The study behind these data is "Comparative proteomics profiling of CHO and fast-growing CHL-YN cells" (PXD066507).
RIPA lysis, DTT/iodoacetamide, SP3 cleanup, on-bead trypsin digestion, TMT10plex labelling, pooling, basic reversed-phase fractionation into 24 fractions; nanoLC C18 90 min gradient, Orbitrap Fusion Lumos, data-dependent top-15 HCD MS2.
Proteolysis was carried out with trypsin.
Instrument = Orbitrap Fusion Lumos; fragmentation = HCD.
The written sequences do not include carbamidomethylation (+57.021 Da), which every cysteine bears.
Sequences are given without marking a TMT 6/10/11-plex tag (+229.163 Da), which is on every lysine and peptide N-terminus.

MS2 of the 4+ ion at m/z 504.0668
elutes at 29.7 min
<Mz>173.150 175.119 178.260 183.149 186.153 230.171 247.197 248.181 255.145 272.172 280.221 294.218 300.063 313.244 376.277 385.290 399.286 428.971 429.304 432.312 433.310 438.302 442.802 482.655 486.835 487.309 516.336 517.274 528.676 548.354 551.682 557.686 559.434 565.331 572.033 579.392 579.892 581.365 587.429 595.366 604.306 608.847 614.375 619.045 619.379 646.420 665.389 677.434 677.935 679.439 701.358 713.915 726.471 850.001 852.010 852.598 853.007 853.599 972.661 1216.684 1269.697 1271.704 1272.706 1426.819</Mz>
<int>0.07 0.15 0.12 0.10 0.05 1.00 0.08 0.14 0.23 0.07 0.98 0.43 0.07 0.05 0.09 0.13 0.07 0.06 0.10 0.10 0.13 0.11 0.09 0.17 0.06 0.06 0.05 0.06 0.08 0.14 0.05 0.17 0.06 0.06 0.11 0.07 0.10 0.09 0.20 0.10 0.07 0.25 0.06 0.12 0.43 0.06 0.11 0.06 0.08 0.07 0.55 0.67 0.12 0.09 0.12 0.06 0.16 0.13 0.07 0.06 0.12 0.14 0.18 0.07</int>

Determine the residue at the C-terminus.
Residue: arginine (R).

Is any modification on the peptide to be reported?
The answer is no.

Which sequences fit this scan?
1) KPISAKPSSSAPR | 99%

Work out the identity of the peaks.
- y1, 175.119
- cleaved tag, 230.171
- y2-NH3, 255.145
- y2, 272.172
- b1^2+, 294.218
- b3^2+, 399.286
- b6^3+, 438.302
- b4^2+, 442.802
- internal SAK, 516.336
- y5, 517.274
- b9^3+, 528.676
- b10^3+, 557.686
- a1, 559.434
- y9^2+, 565.331
- b11^3+, 581.365
- b1, 587.429
- y6, 604.306
- y10^2+, 608.847
- y11^2+, 665.389
- y7, 701.358
- y12^2+, 713.915
- internal PISAK, 726.471
- y10, 1216.684
- y12, 1426.819

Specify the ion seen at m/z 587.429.
Ion b1 is the peak at m/z 587.429: the first residue (K), charge 1+.

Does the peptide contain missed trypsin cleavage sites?
None were missed.